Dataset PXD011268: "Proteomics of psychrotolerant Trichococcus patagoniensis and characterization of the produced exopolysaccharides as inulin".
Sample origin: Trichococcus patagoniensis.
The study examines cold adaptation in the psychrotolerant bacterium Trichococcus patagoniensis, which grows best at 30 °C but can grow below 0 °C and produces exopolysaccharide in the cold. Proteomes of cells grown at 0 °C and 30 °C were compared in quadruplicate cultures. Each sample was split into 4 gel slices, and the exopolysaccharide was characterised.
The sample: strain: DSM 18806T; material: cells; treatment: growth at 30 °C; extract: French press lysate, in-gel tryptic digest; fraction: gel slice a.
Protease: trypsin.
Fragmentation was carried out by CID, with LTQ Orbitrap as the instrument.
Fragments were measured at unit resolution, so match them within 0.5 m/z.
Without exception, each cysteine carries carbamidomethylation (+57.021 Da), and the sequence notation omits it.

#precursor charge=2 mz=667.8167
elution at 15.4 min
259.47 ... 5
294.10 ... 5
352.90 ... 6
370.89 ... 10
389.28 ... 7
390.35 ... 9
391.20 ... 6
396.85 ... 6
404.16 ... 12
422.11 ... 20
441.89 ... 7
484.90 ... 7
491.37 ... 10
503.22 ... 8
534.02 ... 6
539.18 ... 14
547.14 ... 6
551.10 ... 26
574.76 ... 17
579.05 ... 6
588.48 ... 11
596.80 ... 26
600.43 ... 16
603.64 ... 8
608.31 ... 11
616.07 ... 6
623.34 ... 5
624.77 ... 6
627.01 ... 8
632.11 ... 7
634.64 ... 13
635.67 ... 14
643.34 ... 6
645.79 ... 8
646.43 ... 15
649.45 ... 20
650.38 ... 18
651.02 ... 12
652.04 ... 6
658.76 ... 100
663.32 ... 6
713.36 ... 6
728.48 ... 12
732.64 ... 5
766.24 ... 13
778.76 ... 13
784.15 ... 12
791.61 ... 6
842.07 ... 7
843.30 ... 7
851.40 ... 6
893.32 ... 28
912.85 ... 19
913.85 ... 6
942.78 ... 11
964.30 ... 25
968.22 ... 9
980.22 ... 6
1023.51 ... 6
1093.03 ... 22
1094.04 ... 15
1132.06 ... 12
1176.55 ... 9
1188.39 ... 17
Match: AAVEANDLEQM(ox)K
Assignment confidence: 0.99
Alternatives: n/a
Formula: C54H91N15O22S; Error: +0.3 ppm; Bonds covered: 10 of 11; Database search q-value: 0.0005; Source protein: Chaperone protein DnaK (dnaK, A0A2T5ILN3); Protein positions: 545-556; Species: Trichococcus patagoniensis
Marked peaks: y2 (294.10) | y6 2+ (390.35) | y3-H2O (404.16) | y3 (422.11) | y4-NH3 (534.02) | b6-NH3 (539.18) | y9 2+ (547.14) | y4 (551.10) | y10 2+ (596.80) | y11 2+ (632.11) | prec-H2O 2+ (658.76) | b8-H2O (766.24) | b8 (784.15) | y7 (893.32) | y8 (964.30) | b11 (1188.39)